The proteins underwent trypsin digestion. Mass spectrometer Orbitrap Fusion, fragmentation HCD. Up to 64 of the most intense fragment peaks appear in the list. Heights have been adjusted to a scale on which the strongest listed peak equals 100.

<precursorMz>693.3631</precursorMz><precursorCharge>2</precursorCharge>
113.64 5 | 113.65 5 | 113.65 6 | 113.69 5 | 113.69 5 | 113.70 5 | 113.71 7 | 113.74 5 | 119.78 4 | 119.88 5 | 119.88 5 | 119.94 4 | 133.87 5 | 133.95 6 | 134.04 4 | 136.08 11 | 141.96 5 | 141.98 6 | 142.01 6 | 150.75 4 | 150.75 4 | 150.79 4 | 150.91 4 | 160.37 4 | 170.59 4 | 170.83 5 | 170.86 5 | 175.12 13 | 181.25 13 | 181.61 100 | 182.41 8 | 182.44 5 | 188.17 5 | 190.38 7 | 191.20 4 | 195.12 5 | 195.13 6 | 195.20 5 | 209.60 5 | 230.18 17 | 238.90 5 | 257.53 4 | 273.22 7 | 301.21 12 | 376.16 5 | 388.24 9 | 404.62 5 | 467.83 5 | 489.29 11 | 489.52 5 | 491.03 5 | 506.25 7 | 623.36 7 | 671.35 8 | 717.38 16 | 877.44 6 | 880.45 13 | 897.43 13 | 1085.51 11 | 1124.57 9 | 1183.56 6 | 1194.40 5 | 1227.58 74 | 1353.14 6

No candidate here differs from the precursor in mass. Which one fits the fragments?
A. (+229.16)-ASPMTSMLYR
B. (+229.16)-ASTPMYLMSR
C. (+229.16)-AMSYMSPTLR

(+229.16)-ASTPMYLMSR, listed as B. The matched b and y ions number 5 for A, 9 for B and 3 for C.

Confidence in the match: 99%
What each peak is: y1+ at 175.12, y7+ at 897.43, y9+ at 1085.51, b1+ at 301.21, b2+ at 388.24, b3+ at 489.29, b5+ at 717.38, b6+ at 880.45, b8+ at 1124.57, y3-NH3+ at 376.16, immonium Y at 136.08